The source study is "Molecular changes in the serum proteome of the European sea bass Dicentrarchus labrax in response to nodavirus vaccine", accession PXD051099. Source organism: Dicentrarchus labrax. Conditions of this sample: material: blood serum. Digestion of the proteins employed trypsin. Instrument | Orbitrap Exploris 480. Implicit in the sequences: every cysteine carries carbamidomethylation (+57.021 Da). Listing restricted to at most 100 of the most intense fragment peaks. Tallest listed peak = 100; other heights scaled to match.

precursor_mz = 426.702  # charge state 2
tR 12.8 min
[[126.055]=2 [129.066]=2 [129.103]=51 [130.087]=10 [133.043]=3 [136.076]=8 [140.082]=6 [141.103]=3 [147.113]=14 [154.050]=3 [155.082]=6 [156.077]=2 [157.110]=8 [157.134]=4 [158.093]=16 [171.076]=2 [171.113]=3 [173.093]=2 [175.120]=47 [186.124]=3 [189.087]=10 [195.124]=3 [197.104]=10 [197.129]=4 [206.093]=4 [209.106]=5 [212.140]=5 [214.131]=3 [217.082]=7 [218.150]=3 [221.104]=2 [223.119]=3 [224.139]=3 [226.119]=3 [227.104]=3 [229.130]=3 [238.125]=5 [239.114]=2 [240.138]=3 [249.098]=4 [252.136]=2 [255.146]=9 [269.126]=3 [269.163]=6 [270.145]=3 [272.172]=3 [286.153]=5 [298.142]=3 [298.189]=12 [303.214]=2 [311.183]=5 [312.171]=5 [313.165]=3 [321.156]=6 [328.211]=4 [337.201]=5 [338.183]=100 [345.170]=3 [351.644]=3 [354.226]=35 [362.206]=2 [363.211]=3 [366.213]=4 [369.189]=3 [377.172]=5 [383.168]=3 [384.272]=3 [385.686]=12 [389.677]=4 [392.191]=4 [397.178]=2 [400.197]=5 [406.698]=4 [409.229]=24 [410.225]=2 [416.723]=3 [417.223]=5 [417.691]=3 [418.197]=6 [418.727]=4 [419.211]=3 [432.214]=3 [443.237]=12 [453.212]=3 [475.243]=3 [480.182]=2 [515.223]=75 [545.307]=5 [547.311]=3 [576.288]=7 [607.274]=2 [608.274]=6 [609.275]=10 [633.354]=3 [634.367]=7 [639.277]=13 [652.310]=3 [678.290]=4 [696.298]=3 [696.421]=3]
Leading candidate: GRGEDYR, 85%; alternatively another sequence or form, 15%
PTMs: none | Molecular formula: C34H53N13O13 | Explained intensity: 40% | Source protein: Macrophage stimulating 1 (mst1, A0A8P4K5J9) | Position in protein: 344-350 | Protein's organism: Dicentrarchus labrax | Measured neutral mass: 851.389 Da
Annotated peaks: Imm-Y = 136.08 | y1-H2O = 157.11 | y1-NH3 = 158.09 | y1 = 175.12 | b2-NH3 = 197.10 | b2 = 214.13 | y2-NH3 = 321.16 | y2 = 338.18 | b4-NH3 = 383.17 | y6-NH3++ = 389.68 | b4 = 400.20 | y3 = 453.21 | b5 = 515.22 | y5 = 639.28 | b6 = 678.29